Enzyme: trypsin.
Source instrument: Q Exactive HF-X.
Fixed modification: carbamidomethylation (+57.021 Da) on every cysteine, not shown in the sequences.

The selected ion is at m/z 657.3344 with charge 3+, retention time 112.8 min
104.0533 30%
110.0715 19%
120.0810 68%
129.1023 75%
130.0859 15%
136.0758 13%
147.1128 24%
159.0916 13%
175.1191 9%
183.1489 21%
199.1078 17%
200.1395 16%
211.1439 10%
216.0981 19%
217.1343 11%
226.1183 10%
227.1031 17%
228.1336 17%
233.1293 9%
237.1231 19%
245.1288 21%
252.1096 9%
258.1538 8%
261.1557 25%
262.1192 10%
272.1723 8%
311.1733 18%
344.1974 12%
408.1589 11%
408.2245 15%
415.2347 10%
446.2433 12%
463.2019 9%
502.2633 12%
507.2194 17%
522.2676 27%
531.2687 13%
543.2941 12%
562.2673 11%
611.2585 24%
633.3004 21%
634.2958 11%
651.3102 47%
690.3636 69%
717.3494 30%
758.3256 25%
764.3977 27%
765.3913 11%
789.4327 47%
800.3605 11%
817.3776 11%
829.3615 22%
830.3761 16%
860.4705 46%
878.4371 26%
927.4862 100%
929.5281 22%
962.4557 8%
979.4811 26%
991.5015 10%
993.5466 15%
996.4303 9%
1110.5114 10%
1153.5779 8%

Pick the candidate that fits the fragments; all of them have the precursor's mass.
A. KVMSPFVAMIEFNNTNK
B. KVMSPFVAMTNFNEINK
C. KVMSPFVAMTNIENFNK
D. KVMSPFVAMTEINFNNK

C
The b and y ion matches total 10 for A, 12 for B, 14 for C and 12 for D.

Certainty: confident
Fragment annotation: y1-H2O 129.1023, b6 690.3636, imm(F) 120.0810, b7 789.4327, y5 651.3102, b8 860.4705, imm(M) 104.0533, y4 522.2676, y6 764.3977, y8 979.4811, y7 878.4371, y2 261.1557, y1 147.1128, y5-H2O 633.3004, internal-PF 245.1288, internal-TN 216.0981, internal-NI 228.1336, internal-NI-CO 200.1395, y1-NH3 130.0859, y3 408.2245, b5 543.2941, internal-PFV 344.1974, b4 446.2433, internal-PF-CO 217.1343, b2-NH3 211.1439, internal-PFVA 415.2347, internal-NF 262.1192, b9 991.5015, internal-MSPF 463.2019, y8-NH3 962.4557
Another precursor seems to contribute: HNIMDFAM(+15.99)PYM(+15.99)IQVVK, charge 3, m/z 656.98; its peaks: b2 252.1096, b5 611.2585, b6 758.3256, b7 829.3615, y8 993.5466